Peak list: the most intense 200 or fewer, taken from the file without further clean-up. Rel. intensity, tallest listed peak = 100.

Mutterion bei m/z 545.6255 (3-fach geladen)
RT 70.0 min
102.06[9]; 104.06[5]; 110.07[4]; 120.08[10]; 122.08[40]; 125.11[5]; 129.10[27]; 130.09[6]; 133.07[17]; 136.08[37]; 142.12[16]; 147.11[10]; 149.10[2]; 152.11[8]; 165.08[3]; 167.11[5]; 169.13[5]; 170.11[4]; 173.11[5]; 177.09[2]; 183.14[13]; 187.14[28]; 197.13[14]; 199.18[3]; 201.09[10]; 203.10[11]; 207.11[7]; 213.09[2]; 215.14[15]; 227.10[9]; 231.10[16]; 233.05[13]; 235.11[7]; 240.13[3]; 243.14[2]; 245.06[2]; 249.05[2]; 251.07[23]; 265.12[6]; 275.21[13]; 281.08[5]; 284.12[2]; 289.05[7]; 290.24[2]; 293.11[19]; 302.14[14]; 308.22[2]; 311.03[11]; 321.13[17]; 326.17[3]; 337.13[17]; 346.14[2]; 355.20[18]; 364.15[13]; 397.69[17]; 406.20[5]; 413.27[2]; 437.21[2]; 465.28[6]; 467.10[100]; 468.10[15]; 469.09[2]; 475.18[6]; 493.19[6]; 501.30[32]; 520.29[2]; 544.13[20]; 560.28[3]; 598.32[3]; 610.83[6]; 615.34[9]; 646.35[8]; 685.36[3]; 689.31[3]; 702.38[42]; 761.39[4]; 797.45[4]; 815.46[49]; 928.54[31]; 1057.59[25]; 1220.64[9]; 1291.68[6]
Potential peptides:
#1 LTEAYEILSNPEKK: secure, 99%
Elemental formula: C73H119N17O25; Share of listed intensity explained: 43%; Order taken from the database: P11-E12
Annotation:
102.06 Imm-E
130.09 y1-NH3
136.08 Imm-Y
147.11 y1
187.14 a2
215.14 b2
275.21 y2
284.12 TEA-H2O internal
302.14 TEA internal
326.17 b3-H2O
346.14 EAY-H2O internal
355.20 PEK internal
364.15 EAY internal
406.20 YEI internal
493.19 EAYE internal
501.30 y4
520.29 y9-H2O²⁺
560.28 b5-H2O
598.32 y5-NH3
610.83 y10²⁺
615.34 y5
646.35 y11²⁺
685.36 y6-NH3
689.31 b6-H2O
702.38 y6
761.39 y13²⁺
797.45 y7-H2O
815.46 y7
928.54 y8
1057.59 y9
1220.64 y10
1291.68 y11

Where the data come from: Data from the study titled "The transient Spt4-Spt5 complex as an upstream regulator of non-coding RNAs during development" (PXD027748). Species: Paramecium tetraurelia. Recorded for this sample: material: whole-cell extract; time: beginning of sexual cycle (meiosis); medium: WGP medium, then starved; extract: anti-FLAG immunoprecipitate. Digestion protease: trypsin. Measurements were performed with Q Exactive as the instrument.